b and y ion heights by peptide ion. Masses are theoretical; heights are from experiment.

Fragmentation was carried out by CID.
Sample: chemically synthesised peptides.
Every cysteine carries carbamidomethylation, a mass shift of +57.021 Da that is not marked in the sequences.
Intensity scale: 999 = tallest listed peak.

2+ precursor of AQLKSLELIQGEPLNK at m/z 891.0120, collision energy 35
261.1557 | 52 = y2
313.1870 | 65 = b3
374.2398 | 26 = y3
441.2820 | 143 = b4
442.2660 | 26 = b8²⁺
449.7533 | 26 = y8²⁺
471.2926 | 869 = y4
498.8080 | 39 = b9²⁺
506.2953 | 26 = y9²⁺
528.3140 | 104 = b5
562.8373 | 26 = b10²⁺
570.8166 | 52 = y10²⁺
591.3481 | 26 = b11²⁺
600.3351 | 104 = y5
627.3586 | 26 = y11²⁺
641.3981 | 65 = b6
655.8694 | 26 = b12²⁺
657.3566 | 506 = y6
704.3958 | 91 = b13²⁺
734.9221 | 402 = y13²⁺
760.9377 | 78 = b14²⁺
770.4407 | 285 = b7
785.4152 | 532 = y7
791.4642 | 428 = y14²⁺
817.9592 | 285 = b15²⁺
855.4935 | 182 = y15²⁺
883.5247 | 195 = b8
898.4993 | 208 = y8
996.6088 | 506 = b9
1011.5833 | 454 = y9
1124.6674 | 428 = b10
1140.6259 | 389 = y10
1181.6888 | 130 = b11
1253.7100 | 363 = y11
1310.7314 | 999 = b12
1340.7421 | 960 = y12
1407.7842 | 26 = b13
1468.8369 | 78 = y13
1520.8683 | 104 = b14
1581.9210 | 39 = y14
1634.9113 | 65 = b15

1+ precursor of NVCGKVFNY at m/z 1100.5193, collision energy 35
374.1493 | 159 = b3
431.1707 | 117 = b4
443.1925 | 32 = y3
542.2609 | 106 = y4
559.2657 | 287 = b5
658.3341 | 999 = b6
670.3559 | 42 = y5
727.3774 | 149 = y6
805.4025 | 510 = b7
887.4080 | 276 = y7
919.4454 | 340 = b8
986.4764 | 21 = y8

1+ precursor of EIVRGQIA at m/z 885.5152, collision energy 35
342.2024 | 40 = b3
498.3035 | 519 = b4
544.3202 | 90 = y5
555.3250 | 160 = b5
643.3886 | 80 = y6
683.3835 | 340 = b6
756.4727 | 999 = y7
796.4676 | 939 = b7

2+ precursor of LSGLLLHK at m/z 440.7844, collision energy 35
147.1128 | 90 = y1
201.1234 | 270 = b2
258.1448 | 90 = b3
284.1717 | 110 = y2
312.2156 | 20 = y5²⁺
340.7263 | 460 = y6²⁺
371.2289 | 140 = b4
384.2423 | 739 = y7²⁺
397.2558 | 260 = y3
484.3130 | 100 = b5
510.3398 | 360 = y4
597.3970 | 60 = b6
623.4239 | 80 = y5
680.4454 | 999 = y6
734.4559 | 250 = b7
767.4774 | 430 = y7